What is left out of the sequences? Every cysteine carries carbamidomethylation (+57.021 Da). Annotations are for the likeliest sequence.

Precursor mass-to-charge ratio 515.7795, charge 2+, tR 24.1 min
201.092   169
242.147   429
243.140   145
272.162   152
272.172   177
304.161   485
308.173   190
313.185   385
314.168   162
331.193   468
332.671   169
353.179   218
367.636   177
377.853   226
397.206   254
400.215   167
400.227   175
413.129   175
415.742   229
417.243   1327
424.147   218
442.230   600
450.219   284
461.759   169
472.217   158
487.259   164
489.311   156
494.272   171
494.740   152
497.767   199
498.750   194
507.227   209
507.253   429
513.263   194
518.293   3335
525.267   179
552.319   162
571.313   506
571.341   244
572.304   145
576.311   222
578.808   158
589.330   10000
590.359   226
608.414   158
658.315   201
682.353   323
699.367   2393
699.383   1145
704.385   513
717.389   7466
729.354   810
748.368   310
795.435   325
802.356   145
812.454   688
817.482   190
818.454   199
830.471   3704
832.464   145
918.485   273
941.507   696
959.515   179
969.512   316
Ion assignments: 304.161 is y2 +ER | 417.243 is y3 +I | 518.293 is y4 +T | 589.330 is y5 +A | 717.389 is y6 +Q | 830.471 is y7 +L | 415.742 is y7²⁺ | 959.515 is y8 +E | 314.168 is b3 +AEL | 442.230 is b4 +Q | 513.263 is b5 +A | 400.215 is y3-NH3 | 571.313 is y5-H2O | 572.304 is y5-NH3 | 699.383 is y6-H2O | 812.454 is y7-H2O | 941.507 is y8-H2O | 313.185 is int LQA
Top candidate: AELQATIER [high]
Chemical formula: C43H75N13O16
Monoisotopic mass: 1029.5455 Da
Error: -1.0 ppm
Intensity explained: 71%
Backbone bonds with an ion: 7 of 8
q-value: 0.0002
Source protein: Intermediate filament-like cell shape determinant creS (creS, A0A0H3CD98)
Organism: Caulobacter vibrioides
Precursor neutral mass: 1029.544 Da
Cleavage: one end was not made by the enzyme

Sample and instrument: Taxon: Caulobacter vibrioides NA1000. Sample conditions: strain: NA1000; material: whole cells. Enzyme: trypsin. Instrument used: timsTOF Pro.